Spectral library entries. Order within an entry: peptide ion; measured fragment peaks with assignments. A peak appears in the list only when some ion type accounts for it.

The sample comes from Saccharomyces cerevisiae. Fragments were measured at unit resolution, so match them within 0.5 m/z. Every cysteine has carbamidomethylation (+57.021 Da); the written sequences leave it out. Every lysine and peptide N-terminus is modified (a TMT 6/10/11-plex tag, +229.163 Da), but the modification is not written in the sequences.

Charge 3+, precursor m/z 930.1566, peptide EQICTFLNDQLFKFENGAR
- 720.1 [100] = y10^2
- 1350.6 [32] = b9
- 1095.5 [31] = y16^2
- 1351.6 [26] = b9 isotope
- 1186.8 [26] = b15^2
- 1048.9 [21] = b13^2
- 1121.5 [15] = b7
- 834.6 [14] = y12^2
- 417.2 [14] = y4
- 760.3 [14] = b4
- 600.3 [14] = b3
- 1308.1 [14] = b18^2
- 1151.9 [13] = y17^2
- 1008.5 [13] = b6
- 1050.7 [12] = y7
- 487.2 [12] = b2
- 1122.6 [12] = b7 isotope
- 777.7 [11] = y11^2
- 1197.6 [10] = y8
Probability: 99%

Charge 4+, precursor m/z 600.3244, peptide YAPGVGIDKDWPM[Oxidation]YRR
- 738.0 [100] = b10^2 or y5
- 462.7 [65] = y6^2
- 466.3 [8] = y8^3
- 464.1 [3] = b2
- 1002.4 [3] = b8
- 721.2 [2] = y5-NH3
- 1003.3 [1] = b8 isotope
Probability: 99%

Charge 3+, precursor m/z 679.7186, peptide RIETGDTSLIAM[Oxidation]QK
- 658.7 [100] = b10^2
- 602.0 [28] = b9^2
- 451.4 [24] = b6^2
- 694.2 [18] = b11^2
- 767.7 [17] = b12^2
- 651.2 [14] = y3
- 376.2 [12] = y1
- 504.3 [12] = y2
- 722.4 [11] = y4
- 831.9 [8] = b13^2
- 723.5 [7] = y4 isotope
- 600.4 [5] = a3
- 545.5 [5] = b8^2
- 1202.7 [4] = b9
- 835.5 [4] = y5
Probability: 99%

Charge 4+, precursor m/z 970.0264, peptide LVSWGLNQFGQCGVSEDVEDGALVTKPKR
- 1130.0 [100] = y17^2
- 1051.4 [68] = y15^2
- 868.7 [44] = y20^3
- 1376.0 [42] = y21^2
- 1209.5 [40] = y18^2
- 943.4 [38] = y13^2
- 772.1 [36] = y10^2 or b5
- 885.5 [35] = b6
- 1274.5 [33] = b9
- 917.6 [33] = y21^3
- 836.8 [33] = y11^2
- 810.5 [29] = b12^2
- 999.5 [28] = b7
- 564.5 [28] = b8^2
- 1302.0 [27] = y20^2
- 1127.6 [26] = b8
- 806.9 [25] = y18^3
- 1008.0 [21] = y14^2
- 1101.2 [18] = y16^2
- 637.8 [17] = b9^2
- 442.3 [17] = b2
- 629.3 [17] = y3
- 1128.6 [14] = b8 isotope
- 1331.7 [12] = b10
- 529.2 [12] = b3
- 849.7 [11] = y19^3
Probability: 99%

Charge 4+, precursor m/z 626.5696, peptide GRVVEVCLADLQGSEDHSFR
- 665.1 [100] = b10^2
- 572.0 [16] = b8^2
- 934.4 [15] = y8
- 607.6 [14] = b9^2
- 785.8 [12] = b12^2
- 588.5 [12] = y10^2
- 721.3 [11] = b11^2
- 515.5 [10] = b7^2
- 546.3 [6] = y4
- 409.3 [5] = y3
- 790.4 [4] = y6
- 877.3 [4] = y7
- 916.4 [2] = y8-H2O
- 322.2 [2] = y2
Probability: 99%